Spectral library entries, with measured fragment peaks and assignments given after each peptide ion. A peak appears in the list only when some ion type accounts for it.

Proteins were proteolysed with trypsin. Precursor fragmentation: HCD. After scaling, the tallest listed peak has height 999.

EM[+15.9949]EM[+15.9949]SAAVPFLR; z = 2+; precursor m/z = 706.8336
120.081 134 imm. F
175.119 130 y1
259.074 234 b2-H2O
277.086 190 b2
388.117 148 b3-H2O
532.324 999 y4
535.150 114 b4-H2O
631.388 196 y5
702.432 289 y6
773.464 231 y7
860.497 436 y8
Assignment confidence: 99%